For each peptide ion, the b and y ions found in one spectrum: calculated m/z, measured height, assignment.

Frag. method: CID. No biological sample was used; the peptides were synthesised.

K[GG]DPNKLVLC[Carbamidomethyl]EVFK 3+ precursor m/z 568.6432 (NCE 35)
261.650 1 y4^2
294.181 5 y2
341.665 3 y5^2
349.185 7 b5^2
358.172 33 b2
393.250 3 y3
398.207 21 y6^2
405.727 17 b6^2
447.741 13 y7^2
455.225 68 b3
504.283 9 y8^2
511.803 47 b8^2
522.292 10 y4
591.819 6 b9^2
625.352 2 y10^2
656.340 6 b10^2
673.879 30 y11^2
682.323 49 y5
697.363 15 b5
705.874 16 b11^2
731.392 6 y12^2
779.408 10 b12^2
795.407 100 y6
810.447 18 b6
894.475 25 y7
909.515 10 b7
1007.559 7 y8
1022.599 1 b8

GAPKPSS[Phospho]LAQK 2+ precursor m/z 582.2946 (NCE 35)
226.119 48 b3
275.171 2 y2
346.208 7 y3
354.214 4 b4
405.691 2 y7^2
451.266 2 b5
459.293 3 y4
469.739 70 y8^2
509.242 6 b10^2
518.265 100 y9^2
538.298 1 b6
553.784 8 y10^2
713.323 17 y6
810.376 42 y7
818.381 4 b8
889.418 6 b9
938.471 3 y8
1017.477 8 b10
1035.523 5 y9